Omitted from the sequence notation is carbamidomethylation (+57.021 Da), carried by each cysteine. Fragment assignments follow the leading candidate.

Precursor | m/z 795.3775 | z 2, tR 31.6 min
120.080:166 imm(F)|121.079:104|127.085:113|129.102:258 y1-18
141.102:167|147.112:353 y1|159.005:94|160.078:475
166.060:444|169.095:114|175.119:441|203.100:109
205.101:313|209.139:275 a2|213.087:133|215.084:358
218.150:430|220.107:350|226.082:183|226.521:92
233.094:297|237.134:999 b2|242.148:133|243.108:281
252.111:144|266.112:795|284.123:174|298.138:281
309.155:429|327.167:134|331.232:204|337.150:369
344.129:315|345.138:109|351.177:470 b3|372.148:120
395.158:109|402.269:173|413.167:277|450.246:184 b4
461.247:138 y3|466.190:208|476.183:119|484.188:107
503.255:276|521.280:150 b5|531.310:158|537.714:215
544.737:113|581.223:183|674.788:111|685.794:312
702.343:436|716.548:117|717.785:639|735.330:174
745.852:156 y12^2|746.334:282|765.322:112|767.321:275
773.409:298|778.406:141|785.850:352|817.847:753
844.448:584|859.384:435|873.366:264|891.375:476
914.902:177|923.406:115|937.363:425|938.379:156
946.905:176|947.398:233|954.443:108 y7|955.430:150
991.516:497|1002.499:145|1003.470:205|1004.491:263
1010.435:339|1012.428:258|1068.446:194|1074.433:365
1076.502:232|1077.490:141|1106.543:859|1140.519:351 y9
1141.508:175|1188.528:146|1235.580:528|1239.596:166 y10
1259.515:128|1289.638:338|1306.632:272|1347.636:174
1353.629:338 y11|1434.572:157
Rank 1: VHNVADAQM(+15.99)FWQK
ID confidence: probable
Mods: oxidation on M9; Calculated monoisotopic mass: 1588.7456 Da; Mass error: -3.3 ppm; Backbone bonds with an ion: 8 of 12; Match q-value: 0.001; Source protein: Eukaryotic translation initiation factor 3 subunit B (eif-3.B, Q9XWI6); Residues: 401-413; Measured neutral mass: 1588.740 Da

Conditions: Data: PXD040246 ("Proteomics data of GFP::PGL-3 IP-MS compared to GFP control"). Origin (species): Caenorhabditis elegans. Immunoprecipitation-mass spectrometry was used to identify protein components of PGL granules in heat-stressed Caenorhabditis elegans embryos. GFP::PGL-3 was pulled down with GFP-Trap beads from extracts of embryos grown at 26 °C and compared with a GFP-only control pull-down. Digestion protease: trypsin. Recorded with HCD fragmentation (instrument: Orbitrap Exploris 480).